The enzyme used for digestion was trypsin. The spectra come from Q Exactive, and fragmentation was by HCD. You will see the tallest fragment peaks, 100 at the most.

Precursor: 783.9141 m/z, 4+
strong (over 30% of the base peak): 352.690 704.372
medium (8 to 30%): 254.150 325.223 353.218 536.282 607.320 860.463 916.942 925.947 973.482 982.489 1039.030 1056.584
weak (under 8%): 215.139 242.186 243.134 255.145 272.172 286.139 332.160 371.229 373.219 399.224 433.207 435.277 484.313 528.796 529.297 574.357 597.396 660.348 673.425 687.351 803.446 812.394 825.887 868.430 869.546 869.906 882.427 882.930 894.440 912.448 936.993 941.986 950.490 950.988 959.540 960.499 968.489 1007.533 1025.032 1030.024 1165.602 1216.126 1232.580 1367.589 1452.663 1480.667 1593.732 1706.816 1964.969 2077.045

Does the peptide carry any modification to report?
Yes (oxidation on M7).

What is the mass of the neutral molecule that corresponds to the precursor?
First m/z − 1.00728, then × 4: 3131.627 Da.

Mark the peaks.
272.172 (y2), 373.219 (y3), 536.282 (y4), 607.320 (y5), 704.372 (y6), 352.690 (y6++), 803.446 (y7), 860.463 (y8), 959.540 (y9), 1056.584 (y10), 528.796 (y10++), 242.186 (b2), 371.229 (b3), 484.313 (b4), 597.396 (b5), 1232.580 (b10), 825.887 (b13++), 882.427 (b14++), 925.947 (b15++), 982.489 (b16++), 2077.045 (b17), 1039.030 (b17++), 1165.602 (b20++), 255.145 (y2-NH3), 687.351 (y6-NH3), 353.218 (b3-H2O), 916.942 (b15-H2O++), 973.482 (b16-H2O++), 1030.024 (b17-H2O++), 215.139 (int(EI-CO)), 243.134 (int(EI)), 254.150 (int(PVG)), 332.160 (int(PAY)), 433.207 (int(PAYT)), 882.930 (b14++ 13C)

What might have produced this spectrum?
IKEILEM[Oxidation]DEDDRFISLIPVGVPAYTPR
Confidence in the match: secure

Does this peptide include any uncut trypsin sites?
Missed cleavage count: 2; located after K2 and R12.

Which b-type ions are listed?
b2, b3, b4, b5, b10, b13, b14, b15, b16, b17 and b20.